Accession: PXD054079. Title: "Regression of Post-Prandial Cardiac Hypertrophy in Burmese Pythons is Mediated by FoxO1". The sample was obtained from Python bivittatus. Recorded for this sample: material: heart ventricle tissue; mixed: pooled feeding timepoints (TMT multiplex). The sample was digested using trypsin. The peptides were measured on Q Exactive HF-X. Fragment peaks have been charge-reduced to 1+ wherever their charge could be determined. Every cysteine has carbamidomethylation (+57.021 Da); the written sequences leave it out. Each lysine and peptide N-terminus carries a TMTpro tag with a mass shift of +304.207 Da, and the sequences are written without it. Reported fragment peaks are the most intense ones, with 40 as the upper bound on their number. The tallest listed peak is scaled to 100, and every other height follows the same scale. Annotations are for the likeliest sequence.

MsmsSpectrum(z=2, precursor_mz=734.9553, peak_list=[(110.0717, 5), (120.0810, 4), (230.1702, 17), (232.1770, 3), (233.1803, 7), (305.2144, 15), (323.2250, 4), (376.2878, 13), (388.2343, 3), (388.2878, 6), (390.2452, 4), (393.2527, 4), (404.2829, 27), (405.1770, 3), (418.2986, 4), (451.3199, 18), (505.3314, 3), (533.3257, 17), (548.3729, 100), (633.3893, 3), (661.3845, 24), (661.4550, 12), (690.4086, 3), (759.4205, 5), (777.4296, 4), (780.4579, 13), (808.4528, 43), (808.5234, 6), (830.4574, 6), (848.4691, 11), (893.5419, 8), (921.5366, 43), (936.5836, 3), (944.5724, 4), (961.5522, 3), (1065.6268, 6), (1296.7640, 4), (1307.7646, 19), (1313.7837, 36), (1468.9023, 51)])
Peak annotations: {"451.3199": "y1 +K", "548.3729": "y2 +P", "661.4550": "y3 +L", "808.5234": "y4 +F", "936.5836": "y5 +Q", "1065.6268": "y6 +E", "404.2829": "b1 +V", "533.3257": "b2 +E", "661.3845": "b3 +Q", "808.4528": "b4 +F", "921.5366": "b5 +L", "376.2878": "a1", "505.3314": "a2", "633.3893": "a3", "780.4579": "a4", "893.5419": "a5", "1468.9023": "precursor", "405.1770": "internal EQF", "120.0810": "immonium F", "305.2144": "cleaved tag"}
Rank 1: VEQFLPK, 99%
Modified residues: only the fixed ones
Calculated mass: 1467.8946 Da
Precursor mass error: +1.0 ppm
Bonds covered: 6 of 6
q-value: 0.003
Protein's organism: Python bivittatus
Residues the ladder does not order: none